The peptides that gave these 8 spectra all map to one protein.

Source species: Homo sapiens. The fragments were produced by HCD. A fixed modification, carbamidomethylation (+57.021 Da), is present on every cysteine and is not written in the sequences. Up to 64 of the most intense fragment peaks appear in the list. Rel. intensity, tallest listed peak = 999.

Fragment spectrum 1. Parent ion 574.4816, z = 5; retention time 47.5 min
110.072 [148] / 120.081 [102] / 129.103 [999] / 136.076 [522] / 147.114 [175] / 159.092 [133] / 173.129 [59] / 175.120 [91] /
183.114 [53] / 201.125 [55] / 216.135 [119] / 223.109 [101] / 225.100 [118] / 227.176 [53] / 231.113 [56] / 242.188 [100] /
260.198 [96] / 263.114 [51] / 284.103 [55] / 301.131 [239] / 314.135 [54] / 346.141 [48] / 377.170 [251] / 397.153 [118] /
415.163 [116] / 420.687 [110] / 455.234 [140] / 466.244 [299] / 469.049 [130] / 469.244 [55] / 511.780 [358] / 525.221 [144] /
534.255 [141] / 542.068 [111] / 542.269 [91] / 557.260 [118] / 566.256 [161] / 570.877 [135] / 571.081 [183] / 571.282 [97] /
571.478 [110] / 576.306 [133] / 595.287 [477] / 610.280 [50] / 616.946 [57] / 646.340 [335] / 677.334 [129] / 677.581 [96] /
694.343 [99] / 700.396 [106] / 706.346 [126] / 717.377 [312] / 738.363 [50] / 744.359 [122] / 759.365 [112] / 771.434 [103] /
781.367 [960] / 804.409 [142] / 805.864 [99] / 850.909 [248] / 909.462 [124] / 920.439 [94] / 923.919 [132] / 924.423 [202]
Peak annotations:
ion	m/z
imm. H	110.07
imm. Y	136.08
imm. W	159.09
int. SL-CO	173.13
y1	175.12
int. SL-H2O	183.11
int. SL	201.13
int. SK	216.14
int. HS	225.10
int. LK	242.19
b4²⁺	263.11
b2	301.13
int. PSE	314.14
b6²⁺	377.17
b7²⁺	420.69
y6²⁺	455.23
y3	466.24
y7²⁺	511.78
b4	525.22
parent-H2O⁵⁺	570.88
parent-NH3⁵⁺	571.08
parent-NH3⁵⁺ M+1	571.28
parent-NH3⁵⁺ M+2	571.48
y4	595.29
y10²⁺	694.34
y18³⁺	744.36
y5	781.37
y13²⁺	850.91
y6	909.46
b16²⁺	923.92
b16²⁺ M+1	924.42
Candidate peptides: {"YHSHLDSLSKPSEYSDLKWEYQR": "99%"}

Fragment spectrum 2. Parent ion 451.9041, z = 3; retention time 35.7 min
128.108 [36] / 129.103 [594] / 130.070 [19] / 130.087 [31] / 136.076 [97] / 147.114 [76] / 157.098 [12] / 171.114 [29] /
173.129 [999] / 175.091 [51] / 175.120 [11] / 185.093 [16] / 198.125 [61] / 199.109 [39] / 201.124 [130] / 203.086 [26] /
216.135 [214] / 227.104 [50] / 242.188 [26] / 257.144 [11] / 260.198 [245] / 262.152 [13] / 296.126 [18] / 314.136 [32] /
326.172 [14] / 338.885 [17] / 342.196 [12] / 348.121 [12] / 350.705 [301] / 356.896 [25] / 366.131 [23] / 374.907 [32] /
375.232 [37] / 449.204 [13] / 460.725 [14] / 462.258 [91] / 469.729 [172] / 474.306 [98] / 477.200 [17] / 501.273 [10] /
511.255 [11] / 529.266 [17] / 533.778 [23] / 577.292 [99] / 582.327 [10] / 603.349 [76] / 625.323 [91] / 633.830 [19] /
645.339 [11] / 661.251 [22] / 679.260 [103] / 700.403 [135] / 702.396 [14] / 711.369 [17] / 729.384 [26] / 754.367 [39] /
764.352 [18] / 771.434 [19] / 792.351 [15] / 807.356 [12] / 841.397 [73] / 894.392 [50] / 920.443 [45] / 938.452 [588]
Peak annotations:
ion	m/z
y1-H2O	129.10
y1-NH3	130.09
imm. Y	136.08
y1	147.11
int. PS-CO	157.10
a2	173.13
int. PS	185.09
int. SK-H2O	198.13
b2	201.12
int. SK	216.14
y2-H2O	242.19
y2	260.20
int. PSE-H2O	296.13
int. PSE	314.14
int. YSD-H2O	348.12
int. YSD	366.13
y8-H2O²⁺	460.73
y4	462.26
y8²⁺	469.73
int. PSEY	477.20
y9²⁺	533.78
y10²⁺	577.29
b6-H2O	582.33
y5	625.32
y11²⁺	633.83
int. PSEYSD	679.26
b7-H2O	711.37
b7	729.38
y6	754.37
y7	841.40
y8-H2O	920.44
y8	938.45
Candidate peptides: {"SLSKPSEYSDLK": "99%"}

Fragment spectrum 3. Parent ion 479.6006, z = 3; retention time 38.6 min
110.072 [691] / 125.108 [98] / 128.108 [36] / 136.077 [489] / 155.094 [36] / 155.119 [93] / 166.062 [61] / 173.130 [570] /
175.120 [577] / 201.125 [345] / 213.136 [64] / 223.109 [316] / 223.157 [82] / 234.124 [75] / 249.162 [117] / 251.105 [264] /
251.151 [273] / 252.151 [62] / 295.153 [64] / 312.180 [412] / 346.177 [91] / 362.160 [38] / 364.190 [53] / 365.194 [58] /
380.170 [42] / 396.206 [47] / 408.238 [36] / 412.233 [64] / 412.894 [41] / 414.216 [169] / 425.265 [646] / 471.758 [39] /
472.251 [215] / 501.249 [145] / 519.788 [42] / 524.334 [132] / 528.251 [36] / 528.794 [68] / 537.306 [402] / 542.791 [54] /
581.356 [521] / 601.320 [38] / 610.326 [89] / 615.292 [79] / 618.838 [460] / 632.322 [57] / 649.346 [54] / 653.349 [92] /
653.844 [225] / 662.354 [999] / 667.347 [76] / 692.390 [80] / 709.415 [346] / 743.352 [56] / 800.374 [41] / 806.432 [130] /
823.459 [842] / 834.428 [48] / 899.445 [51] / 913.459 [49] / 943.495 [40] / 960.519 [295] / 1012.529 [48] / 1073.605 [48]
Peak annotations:
ion	m/z
imm. H	110.07
imm. Y	136.08
a2	173.13
y1	175.12
b2	201.13
y3²⁺	213.14
int. SY-CO	223.11
int. LH-CO	223.16
int. SY	251.11
int. LH	251.15
y2-NH3	295.15
y2	312.18
b3-H2O	346.18
b3	364.19
int. LHN	365.19
int. HNQ	380.17
y3-NH3	408.24
y7²⁺	412.23
y10³⁺	412.89
int. YLH	414.22
y3	425.27
y8-NH3²⁺	472.25
int. SYLH	501.25
y4	524.33
y9-NH3²⁺	528.79
y9²⁺	537.31
y5	581.36
y10-NH3²⁺	610.33
y10²⁺	618.84
y11-H2O²⁺	653.35
y11-NH3²⁺	653.84
y11²⁺	662.35
y6-NH3	692.39
y6	709.42
y7-NH3	806.43
y7	823.46
b8	913.46
y8-NH3	943.50
y8	960.52
b9	1012.53
y9	1073.61
Candidate peptides: {"LSYLHNQGVIHR": "99%"}

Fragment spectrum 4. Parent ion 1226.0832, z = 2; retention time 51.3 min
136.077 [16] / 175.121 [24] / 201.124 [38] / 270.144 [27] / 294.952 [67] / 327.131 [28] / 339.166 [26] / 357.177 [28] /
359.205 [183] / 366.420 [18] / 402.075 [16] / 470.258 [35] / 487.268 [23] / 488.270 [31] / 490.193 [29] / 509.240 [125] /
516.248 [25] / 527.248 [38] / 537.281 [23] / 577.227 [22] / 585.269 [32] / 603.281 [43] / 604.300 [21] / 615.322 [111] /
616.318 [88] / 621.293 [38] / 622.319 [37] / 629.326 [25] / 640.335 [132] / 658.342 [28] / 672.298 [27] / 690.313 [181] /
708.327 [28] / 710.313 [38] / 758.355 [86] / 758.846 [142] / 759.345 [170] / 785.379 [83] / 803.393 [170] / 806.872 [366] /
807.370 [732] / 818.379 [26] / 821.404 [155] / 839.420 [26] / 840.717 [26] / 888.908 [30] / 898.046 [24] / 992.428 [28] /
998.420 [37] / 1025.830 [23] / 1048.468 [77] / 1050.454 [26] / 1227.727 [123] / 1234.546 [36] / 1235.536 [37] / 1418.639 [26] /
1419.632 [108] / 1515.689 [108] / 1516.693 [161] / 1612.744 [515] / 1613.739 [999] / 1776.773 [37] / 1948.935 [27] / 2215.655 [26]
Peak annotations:
ion	m/z
imm. Y	136.08
y1	175.12
b2	201.12
y3	359.21
b5-H2O	470.26
y4	487.27
b5	488.27
y5	615.32
b7-H2O	658.34
y14²⁺	758.36
y15²⁺	806.87
b8-H2O	821.40
b8	839.42
y10	1048.47
y11	1234.55
y13	1418.64
y14	1515.69
y14 M+1	1516.69
y15	1612.74
y15 M+1	1613.74
Candidate peptides: {"LSLSSSTYPPPSWGSSSDQQPSR": "99%"}

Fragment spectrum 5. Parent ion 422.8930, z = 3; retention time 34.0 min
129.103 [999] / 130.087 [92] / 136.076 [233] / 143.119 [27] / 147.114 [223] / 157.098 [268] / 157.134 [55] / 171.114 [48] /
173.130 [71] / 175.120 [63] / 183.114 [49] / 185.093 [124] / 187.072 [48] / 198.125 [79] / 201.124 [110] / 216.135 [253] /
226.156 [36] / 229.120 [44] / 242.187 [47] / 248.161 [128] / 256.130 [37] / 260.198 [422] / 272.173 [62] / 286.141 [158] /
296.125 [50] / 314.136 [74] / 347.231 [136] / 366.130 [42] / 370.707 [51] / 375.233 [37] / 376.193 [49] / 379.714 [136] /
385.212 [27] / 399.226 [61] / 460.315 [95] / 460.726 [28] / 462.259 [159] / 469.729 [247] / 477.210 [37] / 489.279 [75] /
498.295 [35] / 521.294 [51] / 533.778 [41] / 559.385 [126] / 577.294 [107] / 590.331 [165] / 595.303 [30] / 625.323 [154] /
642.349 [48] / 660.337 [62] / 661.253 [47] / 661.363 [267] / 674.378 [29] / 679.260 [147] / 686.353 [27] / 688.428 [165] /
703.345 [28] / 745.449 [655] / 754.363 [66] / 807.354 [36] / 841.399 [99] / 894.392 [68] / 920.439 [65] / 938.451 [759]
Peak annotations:
ion	m/z
y1-H2O	129.10
y1-NH3	130.09
imm. Y	136.08
y1	147.11
a2	173.13
b2-H2O	183.11
b2	201.12
y2-H2O	242.19
y2	260.20
int. PSE-H2O	296.13
int. PSE	314.14
int. YSD	366.13
y8-H2O²⁺	460.73
y4	462.26
y8²⁺	469.73
y9²⁺	533.78
y10²⁺	577.29
y5	625.32
b6	642.35
int. PSEYSD	679.26
y6	754.36
y7	841.40
y8-H2O	920.44
y8	938.45
Candidate peptides: {"LSKPSEYSDLK": "99%"}

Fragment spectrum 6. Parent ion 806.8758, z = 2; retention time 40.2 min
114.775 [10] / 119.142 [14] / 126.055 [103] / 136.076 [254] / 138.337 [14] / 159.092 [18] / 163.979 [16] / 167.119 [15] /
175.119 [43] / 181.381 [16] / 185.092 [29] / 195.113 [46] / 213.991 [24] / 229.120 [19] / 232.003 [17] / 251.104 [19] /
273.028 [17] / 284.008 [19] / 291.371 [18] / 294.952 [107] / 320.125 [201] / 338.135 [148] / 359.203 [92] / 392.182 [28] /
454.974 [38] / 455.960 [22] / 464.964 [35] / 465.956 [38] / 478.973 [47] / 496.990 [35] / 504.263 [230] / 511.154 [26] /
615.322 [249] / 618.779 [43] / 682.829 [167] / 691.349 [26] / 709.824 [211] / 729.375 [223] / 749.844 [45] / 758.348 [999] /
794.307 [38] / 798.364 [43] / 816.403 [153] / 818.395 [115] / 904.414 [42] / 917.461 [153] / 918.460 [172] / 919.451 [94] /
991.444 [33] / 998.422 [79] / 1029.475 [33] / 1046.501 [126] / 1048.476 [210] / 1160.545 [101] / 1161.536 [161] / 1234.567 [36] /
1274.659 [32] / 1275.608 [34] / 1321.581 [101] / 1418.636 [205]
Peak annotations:
ion	m/z
imm. W	159.09
a2	167.12
y1	175.12
int. PS	185.09
b2	195.11
y3	359.20
y5	615.32
y13²⁺	709.82
y14²⁺	758.35
parent-NH3²⁺	798.36
y8	904.41
y9	991.44
b10	998.42
y10	1048.48
y12	1321.58
y13	1418.64
Candidate peptides: {"PPPSWGSSSDQQPSR": "99%"}

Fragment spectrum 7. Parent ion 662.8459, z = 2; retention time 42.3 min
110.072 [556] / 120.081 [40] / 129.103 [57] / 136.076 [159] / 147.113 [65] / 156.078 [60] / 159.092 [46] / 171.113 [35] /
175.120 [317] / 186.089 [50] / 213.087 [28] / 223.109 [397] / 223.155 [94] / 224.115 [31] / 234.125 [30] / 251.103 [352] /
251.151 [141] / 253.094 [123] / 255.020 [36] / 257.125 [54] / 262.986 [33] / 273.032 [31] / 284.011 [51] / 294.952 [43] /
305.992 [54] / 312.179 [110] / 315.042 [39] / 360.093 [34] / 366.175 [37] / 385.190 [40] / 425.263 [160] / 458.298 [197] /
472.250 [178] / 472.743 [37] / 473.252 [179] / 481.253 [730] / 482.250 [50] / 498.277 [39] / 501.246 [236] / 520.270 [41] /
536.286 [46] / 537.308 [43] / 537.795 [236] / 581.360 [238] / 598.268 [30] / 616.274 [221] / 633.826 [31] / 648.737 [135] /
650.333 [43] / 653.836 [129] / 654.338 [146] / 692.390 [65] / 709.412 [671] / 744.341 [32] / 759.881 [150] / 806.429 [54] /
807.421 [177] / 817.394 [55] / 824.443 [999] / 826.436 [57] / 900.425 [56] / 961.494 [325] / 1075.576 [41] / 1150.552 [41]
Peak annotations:
ion	m/z
imm. H	110.07
imm. Y	136.08
y1	175.12
int. QG	186.09
a2	223.11
int. LH-CO	223.16
a2 M+1	224.12
b2	251.10
int. LH	251.15
int. HN(+0.98)	253.09
y2	312.18
y3	425.26
y8-NH3²⁺	472.74
a4	473.25
y8²⁺	481.25
b4	501.25
y9²⁺	537.80
b5-H2O	598.27
b5	616.27
parent-H2O²⁺	653.84
parent-H2O²⁺ M+1	654.34
y6-NH3	692.39
y6	709.41
y7-NH3	807.42
y7	824.44
b8	900.43
y8	961.49
Candidate peptides: {"SYLHN(+0.98)QGVIHR": "99%"}

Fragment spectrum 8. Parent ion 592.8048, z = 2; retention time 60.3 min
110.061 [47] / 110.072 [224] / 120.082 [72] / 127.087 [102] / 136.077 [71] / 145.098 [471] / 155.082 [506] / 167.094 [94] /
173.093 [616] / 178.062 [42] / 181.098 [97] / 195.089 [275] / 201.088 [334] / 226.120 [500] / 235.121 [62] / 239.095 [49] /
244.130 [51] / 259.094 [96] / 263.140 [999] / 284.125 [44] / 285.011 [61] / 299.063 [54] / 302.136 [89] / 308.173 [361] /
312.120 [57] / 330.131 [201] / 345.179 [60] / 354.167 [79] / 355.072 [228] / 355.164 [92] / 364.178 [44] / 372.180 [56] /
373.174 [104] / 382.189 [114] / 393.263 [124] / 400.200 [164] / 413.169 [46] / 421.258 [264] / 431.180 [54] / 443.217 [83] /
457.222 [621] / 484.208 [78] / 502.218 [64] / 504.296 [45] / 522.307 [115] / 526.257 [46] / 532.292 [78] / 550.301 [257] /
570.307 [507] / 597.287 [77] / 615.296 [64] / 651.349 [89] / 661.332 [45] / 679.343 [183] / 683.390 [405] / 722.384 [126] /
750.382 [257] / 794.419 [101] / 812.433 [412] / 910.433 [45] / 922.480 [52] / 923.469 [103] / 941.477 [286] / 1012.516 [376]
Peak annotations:
ion	m/z
imm. H	110.07
imm. F	120.08
a2	145.10
b2-H2O	155.08
int. GH-CO	167.09
b2	173.09
int. GH	195.09
int. AQ(+0.98)	201.09
b3-H2O	226.12
int. HP	235.12
b3	244.13
int. Q(+0.98)E	259.09
y2	263.14
int. TAQ(+0.98)-H2O	284.13
int. TAQ(+0.98)	302.14
int. LGH	308.17
int. AQ(+0.98)E-H2O	312.12
int. AQ(+0.98)E	330.13
a4	345.18
int. Q(+0.98)EL-H2O	354.17
b4-H2O	355.16
int. Q(+0.98)EL	372.18
b4	373.17
y3-H2O	382.19
y3	400.20
int. LLGH	421.26
int. TAQ(+0.98)E	431.18
int. AQ(+0.98)EL	443.22
y4	457.22
b5-H2O	484.21
b5	502.22
y5	570.31
b6-H2O	597.29
b6	615.30
y6	683.39
y7-H2O	794.42
y7	812.43
y8-H2O	923.47
y8	941.48
y9	1012.52
Candidate peptides: {"ATAQ(+0.98)ELLGHPF": "99%"}

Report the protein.
Serine/threonine-protein kinase PAK 5 (PAK5, Q9P286).

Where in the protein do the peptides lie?
YHSHLDSLSKPSEYSDLKWEYQR (199-221), SLSKPSEYSDLK (205-216), LSKPSEYSDLK (206-216), LSLSSSTYPPPSWGSSSDQQPSR (404-426), PPPSWGSSSDQQPSR (412-426), LSYLHNQGVIHR (556-567), SYLHNQGVIHR (557-567), ATAQELLGHPF (689-699).

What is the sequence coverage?
Sequence coverage: 69/719 residues, 10%.